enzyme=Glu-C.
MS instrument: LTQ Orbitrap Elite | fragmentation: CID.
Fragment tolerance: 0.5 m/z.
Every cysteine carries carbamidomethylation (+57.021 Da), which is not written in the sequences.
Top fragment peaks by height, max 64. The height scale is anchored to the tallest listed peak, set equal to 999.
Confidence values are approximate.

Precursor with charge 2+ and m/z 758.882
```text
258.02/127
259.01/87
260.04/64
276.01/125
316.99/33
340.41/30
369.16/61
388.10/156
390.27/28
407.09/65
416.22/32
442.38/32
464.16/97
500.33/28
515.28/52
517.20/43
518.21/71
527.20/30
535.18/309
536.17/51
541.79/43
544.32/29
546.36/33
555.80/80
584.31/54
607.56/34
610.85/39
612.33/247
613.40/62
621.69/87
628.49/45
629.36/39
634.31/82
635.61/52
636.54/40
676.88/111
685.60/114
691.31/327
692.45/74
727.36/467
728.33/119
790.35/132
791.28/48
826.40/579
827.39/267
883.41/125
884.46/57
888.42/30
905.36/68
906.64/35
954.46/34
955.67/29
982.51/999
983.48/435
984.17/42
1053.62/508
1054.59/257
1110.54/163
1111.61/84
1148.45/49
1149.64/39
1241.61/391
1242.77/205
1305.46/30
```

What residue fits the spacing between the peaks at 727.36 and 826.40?
Gap: 99.04 | Match: valine (V) | Residue mass: 99.07

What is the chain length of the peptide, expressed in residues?
Peptide length = 14 residues.

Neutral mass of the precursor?
1515.749 Da. Working: subtract the proton mass 1.00728 from the m/z, then multiply by 2.

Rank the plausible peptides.
VIRGWDVGVAGMQE, probability 0.99

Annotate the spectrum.
| m/z | ion |
|---|---|
| 258.02 | y2-H2O |
| 276.01 | y2 |
| 369.16 | b3 |
| 407.09 | y3 |
| 464.16 | y4 |
| 517.20 | y5-H2O |
| 535.18 | y5 |
| 536.17 | y5 13C |
| 555.80 | b11^2 |
| 584.31 | a5 |
| 612.33 | b5 |
| 613.40 | b5 13C |
| 634.31 | y6 |
| 685.60 | b13^2 |
| 691.31 | y7 |
| 692.45 | y7 13C |
| 727.36 | b6 |
| 728.33 | b6 13C |
| 790.35 | y8 |
| 791.28 | y8 13C |
| 826.40 | b7 |
| 827.39 | b7 13C |
| 883.41 | b8 |
| 884.46 | b8 13C |
| 888.42 | y9-NH3 |
| 905.36 | y9 |
| 982.51 | b9 |
| 983.48 | b9 13C |
| 1053.62 | b10 |
| 1054.59 | b10 13C |
| 1110.54 | b11 |
| 1111.61 | b11 13C |
| 1148.45 | y11 |
| 1149.64 | y11 13C |
| 1241.61 | b12 |
| 1242.77 | b12 13C |

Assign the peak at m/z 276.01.
The signal at m/z 276.01 corresponds to y2, namely the last 2 residues (QE), charge 1+.

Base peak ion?
m/z 982.51: b9, the first 9 residues (VIRGWDVGV), charge 1+.